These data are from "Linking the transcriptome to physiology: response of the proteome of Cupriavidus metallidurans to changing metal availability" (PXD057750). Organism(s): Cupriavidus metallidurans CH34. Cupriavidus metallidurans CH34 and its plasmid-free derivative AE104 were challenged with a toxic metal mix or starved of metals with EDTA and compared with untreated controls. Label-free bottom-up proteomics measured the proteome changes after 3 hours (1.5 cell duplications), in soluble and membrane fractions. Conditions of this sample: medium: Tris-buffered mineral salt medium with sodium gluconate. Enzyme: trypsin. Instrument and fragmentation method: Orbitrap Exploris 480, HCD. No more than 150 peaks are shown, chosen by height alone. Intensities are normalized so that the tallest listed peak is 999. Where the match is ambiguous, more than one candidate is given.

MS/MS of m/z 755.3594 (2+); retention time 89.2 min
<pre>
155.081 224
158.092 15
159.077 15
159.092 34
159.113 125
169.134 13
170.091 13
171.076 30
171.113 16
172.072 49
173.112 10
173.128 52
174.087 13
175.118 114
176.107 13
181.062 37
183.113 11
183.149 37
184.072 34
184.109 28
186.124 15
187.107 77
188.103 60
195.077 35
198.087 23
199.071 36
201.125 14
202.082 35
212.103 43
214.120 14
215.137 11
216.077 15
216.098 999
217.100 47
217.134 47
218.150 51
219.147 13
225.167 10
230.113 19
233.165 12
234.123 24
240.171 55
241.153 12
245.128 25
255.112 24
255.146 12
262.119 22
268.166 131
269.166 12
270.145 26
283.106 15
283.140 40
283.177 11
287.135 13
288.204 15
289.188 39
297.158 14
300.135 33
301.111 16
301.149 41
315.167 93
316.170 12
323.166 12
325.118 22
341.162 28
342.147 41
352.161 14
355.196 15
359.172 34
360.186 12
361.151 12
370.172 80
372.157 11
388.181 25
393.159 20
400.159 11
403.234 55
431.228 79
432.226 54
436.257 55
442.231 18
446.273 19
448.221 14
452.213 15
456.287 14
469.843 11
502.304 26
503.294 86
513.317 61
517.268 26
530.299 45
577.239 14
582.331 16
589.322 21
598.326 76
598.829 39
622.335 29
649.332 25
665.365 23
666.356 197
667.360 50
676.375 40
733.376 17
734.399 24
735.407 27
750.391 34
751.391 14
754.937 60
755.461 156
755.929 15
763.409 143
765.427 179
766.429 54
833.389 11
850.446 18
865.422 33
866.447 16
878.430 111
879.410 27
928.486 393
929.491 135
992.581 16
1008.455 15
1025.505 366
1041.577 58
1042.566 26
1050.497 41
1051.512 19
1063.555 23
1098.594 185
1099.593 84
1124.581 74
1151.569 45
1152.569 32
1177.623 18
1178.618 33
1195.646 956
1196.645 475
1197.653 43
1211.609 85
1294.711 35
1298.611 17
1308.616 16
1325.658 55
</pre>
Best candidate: NPFTGQDQWFAAK
Probability correct: 0.90
Molecular formula: C70H96N18O20 | Precursor error: -0.4 ppm | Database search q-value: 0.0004 | Source protein: Histone-like DNA-binding protein (Rmet_5558, Q1LBQ9) | Protein positions: 109-121 | Taxon: Cupriavidus metallidurans | Residues whose order the peaks leave open: N1-P2, G5-Q6, A12-K13
Peaks accounted for:
159.092	W immonium
184.109	a2
195.077	b2-17
201.125	y2-17
212.103	b2
218.150	y2
289.188	y3
341.162	b3-18
342.147	b3-17
359.172	b3
436.257	y4
622.335	y5
750.391	y6
751.391	y6 13C
865.422	y7
1050.497	y9
1298.611	y11